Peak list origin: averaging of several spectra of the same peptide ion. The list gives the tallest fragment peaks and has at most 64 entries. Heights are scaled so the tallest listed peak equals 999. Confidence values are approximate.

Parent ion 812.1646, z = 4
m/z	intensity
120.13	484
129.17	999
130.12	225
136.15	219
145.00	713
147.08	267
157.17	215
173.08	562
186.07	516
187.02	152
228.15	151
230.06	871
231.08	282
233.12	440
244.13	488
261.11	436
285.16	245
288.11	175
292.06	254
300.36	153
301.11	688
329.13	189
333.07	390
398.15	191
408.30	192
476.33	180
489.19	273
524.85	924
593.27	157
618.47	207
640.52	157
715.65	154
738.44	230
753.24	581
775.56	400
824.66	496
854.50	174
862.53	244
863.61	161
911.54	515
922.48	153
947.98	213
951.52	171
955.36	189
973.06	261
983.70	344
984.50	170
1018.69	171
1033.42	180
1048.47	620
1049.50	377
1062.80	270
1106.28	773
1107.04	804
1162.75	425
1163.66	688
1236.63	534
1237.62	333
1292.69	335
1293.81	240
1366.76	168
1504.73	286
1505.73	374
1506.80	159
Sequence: TAGVGQ[Deamidated]FLFISSAGIYKPTEEPPHVEGDAVK [0.99]
Modified residues: deamidation on Q6
Formula: C148H225N35O47
Bonds covered: 17 of 30
Stretches of unproven order: T1-A2, G5-F7, S12-A13, I15-K17, P18-E21, H24-V25, G27-V30
Fragment annotation:
147.08 y1 +K
489.19 y5
618.47 y6 +E
854.50 y8 +HV
951.52 y9 +P
476.33 y9 2+
1048.47 y10 +P
524.85 y10 2+
1504.73 y14
955.36 y17 2+ +IYK
983.70 y18 2+ +G
1062.80 y20 2+ +SA
1106.28 y21 2+ +S
1162.75 y22 2+ +I
824.66 y23 3+ +F
1292.69 y24 2+ +L
173.08 b2 +TA
230.06 b3 +G
329.13 b4 +V
922.48 b9
129.17 y1-H2O
228.15 y2-H2O
145.00 a2
775.56 y22 3+ or b8
862.53 b17-H2O 2+ or y24 3+
120.13 immonium F
136.15 immonium Y
1049.50 y10 isotope

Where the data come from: Organism: Zea mays. Fragmented using HCD. Expect fragment mass errors of up to 0.5 m/z.